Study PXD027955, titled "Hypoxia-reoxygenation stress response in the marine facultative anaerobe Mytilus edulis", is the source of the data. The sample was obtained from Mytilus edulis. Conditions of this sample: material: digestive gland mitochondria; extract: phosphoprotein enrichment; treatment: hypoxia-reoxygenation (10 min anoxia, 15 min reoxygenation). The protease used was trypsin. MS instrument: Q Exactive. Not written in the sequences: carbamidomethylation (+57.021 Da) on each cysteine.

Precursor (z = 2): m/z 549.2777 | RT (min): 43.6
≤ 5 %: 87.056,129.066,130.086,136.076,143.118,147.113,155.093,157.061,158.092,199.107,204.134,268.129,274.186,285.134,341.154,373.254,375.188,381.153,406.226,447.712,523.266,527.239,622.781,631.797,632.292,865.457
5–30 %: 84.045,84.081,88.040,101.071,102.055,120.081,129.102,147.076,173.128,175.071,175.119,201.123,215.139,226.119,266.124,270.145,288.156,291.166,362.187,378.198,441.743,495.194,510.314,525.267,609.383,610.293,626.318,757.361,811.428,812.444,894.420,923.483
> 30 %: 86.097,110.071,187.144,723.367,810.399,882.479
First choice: SSISPTFSSGK
Certainty: secure, 99%
Modified residues: none | Intensity explained: 44% | Observed mass: 1096.541 Da
Fragment ions: 147.113 (y1) | 204.134 (y2) | 291.166 (y3) | 378.198 (y4) | 525.267 (y5) | 626.318 (y6) | 723.367 (y7) | 362.187 (y7++) | 810.399 (y8) | 923.483 (y9) | 175.071 (b2) | 288.156 (b3) | 375.188 (b4) | 894.420 (b9) | 129.102 (y1-H2O) | 130.086 (y1-NH3) | 157.061 (b2-H2O) | 270.145 (b3-H2O) | 147.076 (a2) | 84.081 (K-NH3 immonium) | 86.097 (L/I immonium) | 120.081 (F immonium)
Further peaks fit a co-eluting peptide: TLASDVHVVR, charge 2, m/z 548.81; its peaks: 175.119 (y1) | 215.139 (b2) | 274.186 (y2) | 373.254 (y3) | 510.314 (y4) | 609.383 (y5) | 882.479 (y8)